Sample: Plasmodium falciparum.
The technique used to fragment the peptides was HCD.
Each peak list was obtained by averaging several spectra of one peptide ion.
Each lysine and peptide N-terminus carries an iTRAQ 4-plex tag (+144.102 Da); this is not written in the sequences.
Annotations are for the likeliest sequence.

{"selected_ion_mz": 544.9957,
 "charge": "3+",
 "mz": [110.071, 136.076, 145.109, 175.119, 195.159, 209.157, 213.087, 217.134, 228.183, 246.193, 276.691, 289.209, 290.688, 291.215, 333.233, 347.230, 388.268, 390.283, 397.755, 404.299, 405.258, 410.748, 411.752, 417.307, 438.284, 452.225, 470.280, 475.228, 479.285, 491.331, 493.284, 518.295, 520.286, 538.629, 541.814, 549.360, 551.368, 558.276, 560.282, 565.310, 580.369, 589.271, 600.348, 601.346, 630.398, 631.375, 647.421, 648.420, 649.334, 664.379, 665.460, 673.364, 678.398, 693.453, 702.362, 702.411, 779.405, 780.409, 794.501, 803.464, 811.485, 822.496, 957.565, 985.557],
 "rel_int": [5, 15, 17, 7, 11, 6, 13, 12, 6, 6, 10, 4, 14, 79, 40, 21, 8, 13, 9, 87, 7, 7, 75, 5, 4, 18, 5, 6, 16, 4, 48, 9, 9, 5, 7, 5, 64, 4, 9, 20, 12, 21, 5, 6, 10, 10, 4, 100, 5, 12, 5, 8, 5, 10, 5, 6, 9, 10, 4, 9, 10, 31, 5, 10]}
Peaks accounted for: 648.420 = y4, 404.299 = y2, 291.215 = y1, 411.752 = b4++, 551.368 = y3, 493.284 = b5++, 822.496 = b4, 347.230 = b3++, 145.109 = cleaved tag, 136.076 = immonium Y, 290.688 = b2++, 580.369 = b2, 693.453 = b3, 985.557 = b5, 811.485 = y5, 541.814 = b6++, 209.157 = b1++, 665.460 = a3, 957.565 = a5, 417.307 = b1, 794.501 = a4
Peptide candidates: {"KYIEYPFLK": "99%"}
Mods: only the fixed ones | Formula: C73[13C]9H125N14[15N]3O17 | Monoisotopic mass: 1631.9652 Da | Bonds covered: 8 of 8 | Residues whose order the peaks leave open: none